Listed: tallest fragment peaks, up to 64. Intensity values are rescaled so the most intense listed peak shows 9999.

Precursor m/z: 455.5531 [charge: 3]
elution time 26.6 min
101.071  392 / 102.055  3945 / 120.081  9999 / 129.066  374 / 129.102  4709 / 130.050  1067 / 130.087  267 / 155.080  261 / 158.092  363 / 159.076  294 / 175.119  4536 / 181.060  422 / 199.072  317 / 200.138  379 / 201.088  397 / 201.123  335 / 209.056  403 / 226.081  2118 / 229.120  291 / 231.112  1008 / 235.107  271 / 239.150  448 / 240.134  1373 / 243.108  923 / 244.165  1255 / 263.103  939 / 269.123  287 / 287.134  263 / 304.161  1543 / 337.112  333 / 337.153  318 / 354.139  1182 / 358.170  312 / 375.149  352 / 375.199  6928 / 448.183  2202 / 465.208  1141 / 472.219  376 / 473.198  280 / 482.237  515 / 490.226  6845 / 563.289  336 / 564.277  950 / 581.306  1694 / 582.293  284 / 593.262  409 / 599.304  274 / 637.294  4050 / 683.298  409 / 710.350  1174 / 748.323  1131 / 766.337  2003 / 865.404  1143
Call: ENQKVEFDAER
Confidence in the match: 99%
Other candidates: none
Modified residues: none
Calculated mass: 1363.6368 Da
Explained intensity: 73%
From protein: Cold-shock protein (NMQ05_01590, A0ACD4B760)
Position in protein: 44-54
Observed mass: 1363.637 Da
Residues whose order the peaks leave open: E1-K4
Fragment ions: 101.07 [Q immonium], 102.06 [a1], 120.08 [F immonium], 158.09 [y1-NH3], 175.12 [y1], 201.09 [internal AE], 201.12 [internal VE-CO], 226.08 [b2-H2O], 229.12 [internal VE], 235.11 [internal FD-CO], 243.11 [internal NQ], 263.10 [internal FD], 287.13 [y2-NH3], 304.16 [y2], 354.14 [b3-H2O], 358.17 [y3-NH3], 375.20 [y3], 472.22 [y4-H2O], 473.20 [y4-NH3], 482.24 [b4-H2O], 490.23 [y4], 581.31 [b5-H2O], 582.29 [b5-NH3], 637.29 [y5], 710.35 [b6-H2O], 748.32 [y6-H2O], 766.34 [y6], 865.40 [y7]

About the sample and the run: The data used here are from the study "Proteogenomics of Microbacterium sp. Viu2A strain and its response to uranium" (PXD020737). Species sampled: Microbacterium sp. Shotgun proteomics of the bacterium Microbacterium sp. Viu2A exposed to 10 µM uranyl nitrate versus an unexposed control. Cells were sampled 30 min, 4 h and 24 h after exposure, and proteins were identified against a database derived from the strain's complete genome. Sample conditions: strain: Viu2A. The digestion used trypsin. Instrument: Q Exactive HF.